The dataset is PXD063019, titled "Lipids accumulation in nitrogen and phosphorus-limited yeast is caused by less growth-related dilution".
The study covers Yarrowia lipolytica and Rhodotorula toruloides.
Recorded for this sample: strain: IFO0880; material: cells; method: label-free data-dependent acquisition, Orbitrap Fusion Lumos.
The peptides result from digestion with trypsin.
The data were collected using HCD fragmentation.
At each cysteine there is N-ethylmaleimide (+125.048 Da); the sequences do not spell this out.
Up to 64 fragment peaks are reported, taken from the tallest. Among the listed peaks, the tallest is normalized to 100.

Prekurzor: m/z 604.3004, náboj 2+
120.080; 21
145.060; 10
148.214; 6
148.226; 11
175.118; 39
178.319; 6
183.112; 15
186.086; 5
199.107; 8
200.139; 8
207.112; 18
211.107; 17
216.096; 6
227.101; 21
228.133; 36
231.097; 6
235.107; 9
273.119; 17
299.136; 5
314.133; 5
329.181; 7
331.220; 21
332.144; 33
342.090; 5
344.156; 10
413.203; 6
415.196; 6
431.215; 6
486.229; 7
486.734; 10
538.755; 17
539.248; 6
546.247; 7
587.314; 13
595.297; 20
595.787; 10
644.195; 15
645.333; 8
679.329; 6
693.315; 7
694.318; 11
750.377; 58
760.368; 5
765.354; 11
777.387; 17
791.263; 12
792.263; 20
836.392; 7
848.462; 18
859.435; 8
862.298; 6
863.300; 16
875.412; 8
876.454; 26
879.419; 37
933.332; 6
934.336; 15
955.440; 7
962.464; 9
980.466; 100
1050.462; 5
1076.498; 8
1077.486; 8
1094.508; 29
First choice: LNTEYRVPES, 99%
Modifications: none
Formula: C52H82N14O19
Theoretical neutral mass: 1206.5881 Da
Mass error: -1.5 ppm
Explained intensity: 58%
Bonds covered: 7 of 9
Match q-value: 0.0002
Neutral mass: 1206.586 Da
Cleavage: one end was not made by the enzyme
Peak labels:
120.080; 21 (?)
145.060; 10 (?)
148.214; 6 (?)
148.226; 11 (?)
175.118; 39 (?)
178.319; 6 (?)
183.112; 15 (?)
186.086; 5 (?)
199.107; 8 (PE-CO internal)
200.139; 8 (a(2))
207.112; 18 (?)
211.107; 17 (b(2)-NH3)
216.096; 6 (NT internal)
227.101; 21 (PE internal)
228.133; 36 (b(2))
231.097; 6 (TE internal)
235.107; 9 (?)
273.119; 17 (?)
299.136; 5 (?)
314.133; 5 (y(3)-H2O)
329.181; 7 (b(3))
331.220; 21 (?)
332.144; 33 (y(3))
342.090; 5 (?)
344.156; 10 (?)
413.203; 6 (y(4)-H2O)
415.196; 6 (?)
431.215; 6 (y(4))
486.229; 7 (?)
486.734; 10 (?)
538.755; 17 (y(9)-H2O++)
539.248; 6 (y(9)-NH3++)
546.247; 7 (?)
587.314; 13 (y(5))
595.297; 20 (precursor-H2O++)
595.787; 10 (precursor-NH3++)
644.195; 15 (?)
645.333; 8 (?)
679.329; 6 (?)
693.315; 7 (?)
694.318; 11 (?)
750.377; 58 (y(6))
760.368; 5 (?)
765.354; 11 (?)
777.387; 17 (b(6))
791.263; 12 (?)
792.263; 20 (?)
836.392; 7 (?)
848.462; 18 (a(7))
859.435; 8 (b(7)-NH3)
862.298; 6 (?)
863.300; 16 (?)
875.412; 8 (?)
876.454; 26 (b(7))
879.419; 37 (y(7))
933.332; 6 (?)
934.336; 15 (?)
955.440; 7 (?)
962.464; 9 (y(8)-H2O)
980.466; 100 (y(8))
1050.462; 5 (?)
1076.498; 8 (y(9)-H2O)
1077.486; 8 (y(9)-NH3)
1094.508; 29 (y(9))